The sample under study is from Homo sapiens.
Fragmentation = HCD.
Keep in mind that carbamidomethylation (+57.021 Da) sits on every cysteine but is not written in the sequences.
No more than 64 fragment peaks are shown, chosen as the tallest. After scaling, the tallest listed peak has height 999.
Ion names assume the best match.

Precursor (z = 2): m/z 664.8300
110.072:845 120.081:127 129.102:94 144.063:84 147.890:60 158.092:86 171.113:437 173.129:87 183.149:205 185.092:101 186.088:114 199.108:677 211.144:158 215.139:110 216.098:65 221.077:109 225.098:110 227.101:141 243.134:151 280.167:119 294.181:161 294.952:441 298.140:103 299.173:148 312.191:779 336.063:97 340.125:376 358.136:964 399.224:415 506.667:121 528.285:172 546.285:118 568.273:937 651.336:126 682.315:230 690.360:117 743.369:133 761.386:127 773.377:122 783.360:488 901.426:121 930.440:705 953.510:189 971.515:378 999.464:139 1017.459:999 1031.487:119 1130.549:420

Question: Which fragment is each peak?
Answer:
* 110.072 = imm H
* 120.081 = imm F
* 171.113 = a2
* 183.149 = PL-CO internal
* 199.108 = b2
* 211.144 = PL internal
* 216.098 = TN internal
* 221.077 = y2
* 225.098 = HS internal
* 294.181 = b3-H2O
* 312.191 = b3
* 340.125 = y3-H2O
* 358.136 = y3
* 399.224 = b4
* 528.285 = b5-H2O
* 546.285 = b5
* 568.273 = y5
* 682.315 = y6
* 743.369 = b7-H2O
* 761.386 = b7
* 783.360 = y7
* 930.440 = y8
* 953.510 = b9-H2O
* 971.515 = b9
* 999.464 = y9-H2O
* 1017.459 = y9
* 1130.549 = y10

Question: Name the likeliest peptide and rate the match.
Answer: TPLSFTNPLHSD - 98%

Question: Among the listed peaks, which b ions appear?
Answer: b2, b3, b4, b5, b7 and b9.

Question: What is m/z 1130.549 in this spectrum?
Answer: Assignment for m/z 1130.549: y10, i.e. the last 10 residues (LSFTNPLHSD), charge 1+.

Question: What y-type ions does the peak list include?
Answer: y2, y3, y5, y6, y7, y8, y9 and y10.

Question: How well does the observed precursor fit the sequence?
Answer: m/z calculated: 664.8277. Resulting error: +3.5 ppm.